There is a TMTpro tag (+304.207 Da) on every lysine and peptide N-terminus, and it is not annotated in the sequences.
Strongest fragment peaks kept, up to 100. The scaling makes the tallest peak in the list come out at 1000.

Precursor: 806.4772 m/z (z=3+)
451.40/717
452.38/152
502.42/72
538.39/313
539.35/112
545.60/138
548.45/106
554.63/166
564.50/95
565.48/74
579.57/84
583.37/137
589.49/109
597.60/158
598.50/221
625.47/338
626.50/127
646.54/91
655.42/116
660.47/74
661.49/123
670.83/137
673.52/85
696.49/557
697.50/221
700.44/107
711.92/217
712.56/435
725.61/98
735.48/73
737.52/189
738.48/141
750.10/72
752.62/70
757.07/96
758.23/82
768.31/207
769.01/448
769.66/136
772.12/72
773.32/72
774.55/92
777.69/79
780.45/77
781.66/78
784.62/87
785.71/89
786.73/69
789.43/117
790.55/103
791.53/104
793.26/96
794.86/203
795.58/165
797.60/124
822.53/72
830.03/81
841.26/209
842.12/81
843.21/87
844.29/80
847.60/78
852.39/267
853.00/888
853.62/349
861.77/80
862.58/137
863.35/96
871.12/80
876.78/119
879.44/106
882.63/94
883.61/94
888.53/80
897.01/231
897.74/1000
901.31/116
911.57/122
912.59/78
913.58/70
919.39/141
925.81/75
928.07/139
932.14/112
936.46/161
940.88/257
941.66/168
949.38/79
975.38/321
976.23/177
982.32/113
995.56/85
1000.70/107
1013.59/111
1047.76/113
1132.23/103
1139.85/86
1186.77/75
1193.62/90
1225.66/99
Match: VVAVYGTLSDLLSVASSK
Probability correct: 99%
Chemical formula: C97[13C]14H187N21[15N]4O33 | Monoisotopic mass: 2416.4074 Da | Backbone bonds with an ion: 9 of 17 | Protein: BTB/POZ domain-containing protein KCTD9 (KCTD9, Q7L273) | Protein positions: 17-34 | Species: Homo sapiens | Precursor neutral mass: 2416.410 Da | Order taken from the database: V1-V4, G6-T7, L8-L12
Assignments:
ion	m/z
y1	451.40
y2	538.39
y3	625.47
y4	696.49
y5	795.58
y6	882.63
y11^2	712.56
y13^2	791.53
b4	673.52
b14^2	861.77
b16^2	940.88
b17-H2O^2	975.38
b10^2 or b4-H2O	655.42
y1 M+1	452.38
y2 M+1	539.35
y3 M+1	626.50
y4 M+1	697.50

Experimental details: Species: Homo sapiens. Trypsin digestion with RapiGest, TMTpro 16plex labelling, C18 SPE, Accucore150 column 180 min gradient, Orbitrap Fusion Lumos, MS3 TMT with real-time search. The protein sample was treated with trypsin for digestion. The peptide ions were fragmented by CID; the mass spectrometer was Orbitrap Fusion Lumos. Low-resolution MS/MS; allow 0.5 m/z on fragment masses.